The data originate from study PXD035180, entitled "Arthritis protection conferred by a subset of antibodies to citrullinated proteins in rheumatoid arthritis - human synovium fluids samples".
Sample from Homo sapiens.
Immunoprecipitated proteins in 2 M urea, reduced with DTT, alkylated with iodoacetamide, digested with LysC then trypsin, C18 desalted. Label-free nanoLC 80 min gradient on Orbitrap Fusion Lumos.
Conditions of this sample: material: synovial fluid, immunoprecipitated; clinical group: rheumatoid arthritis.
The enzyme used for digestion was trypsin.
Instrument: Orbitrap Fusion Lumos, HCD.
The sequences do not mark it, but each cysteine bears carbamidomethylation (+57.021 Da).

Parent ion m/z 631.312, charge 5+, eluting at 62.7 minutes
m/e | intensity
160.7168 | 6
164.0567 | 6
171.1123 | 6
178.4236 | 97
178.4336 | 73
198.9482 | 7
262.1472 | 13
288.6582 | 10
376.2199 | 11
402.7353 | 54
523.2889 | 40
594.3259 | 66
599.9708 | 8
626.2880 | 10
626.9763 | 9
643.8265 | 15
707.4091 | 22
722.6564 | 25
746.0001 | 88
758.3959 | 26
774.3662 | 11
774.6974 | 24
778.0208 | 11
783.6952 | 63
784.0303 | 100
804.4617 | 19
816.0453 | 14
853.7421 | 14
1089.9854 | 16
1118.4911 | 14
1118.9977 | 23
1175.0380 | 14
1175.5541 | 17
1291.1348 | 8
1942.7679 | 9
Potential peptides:
1. VAAEDWKKGDTFSCM[Oxidation]VGHEALPLAFTQK (prob. 0.90)
Modifications: oxidation on M15 | Chemical formula: C140H214N36O43S2 | Calculated mass: 3151.5107 Da | Intensity explained: 60% | Bond coverage: 7 of 27 | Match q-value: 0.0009 | Observed mass: 3151.524 Da | Order not shown by the fragments: V1-A2, A3-A20, T26-K28
Peak labels: y3 = 376.22; y4 = 523.29; y4(2+) = 262.15; y5 = 594.33; y6 = 707.41; y7 = 804.46; y7(2+) = 402.74; b2 = 171.11; b20(2+) = 1118.49; b20(3+) = 746.00; b21(2+) = 1175.04; b21(3+) = 783.70; b22(3+) = 816.05; b23(3+) = 853.74; y5-18(2+) = 288.66; b21(3+) 13C = 784.03; b20(2+) 13C = 1119.00